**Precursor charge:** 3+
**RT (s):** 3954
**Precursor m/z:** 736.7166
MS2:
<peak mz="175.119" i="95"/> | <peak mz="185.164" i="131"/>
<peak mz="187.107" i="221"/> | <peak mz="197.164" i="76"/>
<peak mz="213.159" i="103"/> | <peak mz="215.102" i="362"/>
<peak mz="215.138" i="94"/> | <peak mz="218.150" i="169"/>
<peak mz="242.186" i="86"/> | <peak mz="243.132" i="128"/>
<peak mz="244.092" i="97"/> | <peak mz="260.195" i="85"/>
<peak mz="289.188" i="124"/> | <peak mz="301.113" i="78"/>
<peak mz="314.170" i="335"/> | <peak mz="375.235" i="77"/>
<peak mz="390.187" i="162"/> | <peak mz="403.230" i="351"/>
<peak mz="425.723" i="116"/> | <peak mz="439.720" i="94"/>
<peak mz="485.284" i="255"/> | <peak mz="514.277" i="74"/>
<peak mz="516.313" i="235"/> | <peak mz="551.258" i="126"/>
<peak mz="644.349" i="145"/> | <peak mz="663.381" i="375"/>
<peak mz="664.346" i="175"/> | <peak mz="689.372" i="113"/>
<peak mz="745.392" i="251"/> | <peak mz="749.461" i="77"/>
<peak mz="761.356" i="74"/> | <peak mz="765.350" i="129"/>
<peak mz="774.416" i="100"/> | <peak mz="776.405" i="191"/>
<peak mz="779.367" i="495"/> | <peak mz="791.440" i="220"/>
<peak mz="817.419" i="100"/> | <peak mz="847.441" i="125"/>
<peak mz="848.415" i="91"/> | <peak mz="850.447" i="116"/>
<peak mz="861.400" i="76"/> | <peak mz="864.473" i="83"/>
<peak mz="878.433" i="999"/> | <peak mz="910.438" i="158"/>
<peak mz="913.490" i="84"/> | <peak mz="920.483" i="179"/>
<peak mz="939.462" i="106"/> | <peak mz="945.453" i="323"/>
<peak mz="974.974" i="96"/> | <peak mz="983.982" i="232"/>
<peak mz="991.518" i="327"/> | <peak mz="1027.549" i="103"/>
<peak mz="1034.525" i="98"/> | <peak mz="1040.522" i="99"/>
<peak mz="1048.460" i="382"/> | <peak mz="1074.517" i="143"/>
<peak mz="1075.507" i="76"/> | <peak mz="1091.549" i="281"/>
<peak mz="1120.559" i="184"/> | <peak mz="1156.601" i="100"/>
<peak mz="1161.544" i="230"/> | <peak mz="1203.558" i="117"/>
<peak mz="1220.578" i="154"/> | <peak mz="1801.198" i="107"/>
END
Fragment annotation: 242.19 b2 | 260.20 y2 | 375.24 y6^2+ | 514.28 y8^2+ | 749.46 y6 | 817.42 y14^2+ | 910.44 y16^2+ | 939.46 b9 | 974.97 b17^2+ | 983.98 y17^2+ | 1027.55 y8 | 1034.53 b10-H2O | 1040.52 y18^2+ | 1156.60 y9
Suggested sequence: KLFGEGYSGLEYDYRGLIK
Probability: 0.90
Alternatives: none in contention
Modifications: none | Formula: C103H154N24O30 | Mass error: +0.8 ppm | Share of listed intensity explained: 13% | Backbone bonds with an ion: 9 of 18 | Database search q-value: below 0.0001
Likely interfering peptide: LGEHNIDVLEGNEQFINAAK, 3+, precursor 737.71. Ions: 218.15 y2 | 289.19 y3 | 403.23 y4 | 516.31 y5 | 551.26 b5 | 663.38 y6 | 779.37 b7 | 791.44 y7 | 878.43 b8 | 920.48 y8 | 991.52 b9 | 1091.55 y10 | 1120.56 b10

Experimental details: In terms of species, the sample is from Homo sapiens. The study asks which proteins interact with the previously uncharacterised protein CYYR1. HEK293 cells were transfected with GFP-CYYR1 or GFP alone, and lysates were purified on GFP-Trap resin and compared by label-free quantitative proteomics, with five biological replicates per condition. Conditions of this sample: strain: HEK293; material: cell lysate; extract: GFP-Trap affinity pull-down. Proteins were cut into peptides with trypsin. Acquisition details: instrument Q Exactive HF-X, fragmentation HCD.